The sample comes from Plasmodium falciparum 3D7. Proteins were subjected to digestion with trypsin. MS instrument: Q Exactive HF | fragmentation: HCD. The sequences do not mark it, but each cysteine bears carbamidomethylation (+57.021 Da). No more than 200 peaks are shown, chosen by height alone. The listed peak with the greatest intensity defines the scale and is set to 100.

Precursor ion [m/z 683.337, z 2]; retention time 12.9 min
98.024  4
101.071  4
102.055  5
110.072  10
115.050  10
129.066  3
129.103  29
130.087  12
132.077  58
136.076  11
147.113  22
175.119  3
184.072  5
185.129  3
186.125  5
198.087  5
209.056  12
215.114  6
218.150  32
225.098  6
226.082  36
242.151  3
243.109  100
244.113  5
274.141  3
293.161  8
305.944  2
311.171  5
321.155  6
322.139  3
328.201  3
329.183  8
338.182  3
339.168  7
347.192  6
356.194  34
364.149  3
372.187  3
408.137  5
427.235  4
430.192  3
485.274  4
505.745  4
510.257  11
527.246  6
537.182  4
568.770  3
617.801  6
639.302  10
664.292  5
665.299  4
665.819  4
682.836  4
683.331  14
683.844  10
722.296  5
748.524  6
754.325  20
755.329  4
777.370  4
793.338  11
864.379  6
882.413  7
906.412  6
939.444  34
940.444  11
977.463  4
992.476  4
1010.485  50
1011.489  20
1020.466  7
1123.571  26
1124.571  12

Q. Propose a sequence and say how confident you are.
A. NQLAGKDEYEAK
Match confidence: 99%

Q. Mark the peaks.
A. 101.071 -> imm. Q | 102.055 -> imm. E | 129.066 -> int(AG) | 129.103 -> y1-18 | 130.087 -> y1-17 | 136.076 -> imm. Y | 147.113 -> y1 | 185.129 -> int(LA) | 186.125 -> int(GK) | 215.114 -> a2 | 218.150 -> y2 | 225.098 -> b2-18 | 226.082 -> b2-17 | 242.151 -> int(QL) | 243.109 -> b2 | 244.113 -> b2 isotope | 328.201 -> a3 | 329.183 -> y3-18 | 338.182 -> b3-18 | 339.168 -> b3-17 | 347.192 -> y3 | 356.194 -> b3 | 364.149 -> int(YEA) | 372.187 -> int(AGKD) | 427.235 -> b4 | 430.192 -> int(GKDE) | 505.745 -> y9(2+) | 510.257 -> y4 | 537.182 -> int(DEYE) | 617.801 -> y11-17(2+) | 639.302 -> y5 | 754.325 -> y6 | 755.329 -> y6 isotope | 882.413 -> y7 | 939.444 -> y8 | 940.444 -> y8 isotope | 992.476 -> y9-18 | 1010.485 -> y9 | 1011.489 -> y9 isotope | 1123.571 -> y10 | 1124.571 -> y10 isotope